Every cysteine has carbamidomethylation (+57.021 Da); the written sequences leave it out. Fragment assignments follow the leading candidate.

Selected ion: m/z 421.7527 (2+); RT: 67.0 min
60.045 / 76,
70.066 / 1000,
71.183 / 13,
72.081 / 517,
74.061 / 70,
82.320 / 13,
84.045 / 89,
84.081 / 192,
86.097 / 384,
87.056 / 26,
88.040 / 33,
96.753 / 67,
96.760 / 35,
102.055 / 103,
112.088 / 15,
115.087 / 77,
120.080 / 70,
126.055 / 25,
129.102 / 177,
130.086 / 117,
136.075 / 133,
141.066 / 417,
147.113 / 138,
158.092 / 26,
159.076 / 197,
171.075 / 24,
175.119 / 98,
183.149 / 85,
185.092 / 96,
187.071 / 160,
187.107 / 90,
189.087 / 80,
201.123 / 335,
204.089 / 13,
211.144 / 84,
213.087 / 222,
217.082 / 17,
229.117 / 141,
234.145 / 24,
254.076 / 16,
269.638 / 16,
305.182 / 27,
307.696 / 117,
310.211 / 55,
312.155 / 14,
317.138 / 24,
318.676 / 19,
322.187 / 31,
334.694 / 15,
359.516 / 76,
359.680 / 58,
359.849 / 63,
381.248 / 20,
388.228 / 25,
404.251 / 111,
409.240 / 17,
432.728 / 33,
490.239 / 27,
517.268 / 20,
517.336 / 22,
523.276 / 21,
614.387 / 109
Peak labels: 147.113 y1 +K; 234.145 y2 +S; 305.182 y3 +A; 404.251 y4 +V; 517.336 y5 +I; 614.387 y6 +P; 307.696 y6 2+; 229.117 b2 +VE; 129.102 y1-H2O; 130.086 y1-NH3; 201.123 a2; 141.066 internal AS-H2O; 159.076 internal AS; 183.149 internal PI-CO; 211.144 internal PI; 310.211 internal PIV; 381.248 internal PIVA; 60.045 immonium S; 70.066 immonium P; 72.081 immonium V; 84.045 immonium E-H2O; 84.081 immonium K-NH3; 86.097 immonium L/I; 102.055 immonium E
Peptide: VEPIVASK
Confidence: confident, 99%
Other possibilities: none
PTMs: none
Calculated mass: 841.4909 Da
Precursor error: -0.1 ppm
Cleavages seen: 6 of 7
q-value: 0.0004
Protein match: 60S ribosomal protein L18a (TRIADDRAFT_63193, B3RIM5)
Residues: 128-135
Neutral mass: 841.491 Da
Order not shown by the fragments: V1-E2

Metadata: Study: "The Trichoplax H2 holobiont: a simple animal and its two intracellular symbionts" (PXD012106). The sample under study is from Trichoplax sp. H2. Sample details: material: whole animals. Digestion protease: trypsin. For these measurements the instrument was Q Exactive and fragmentation was done by HCD.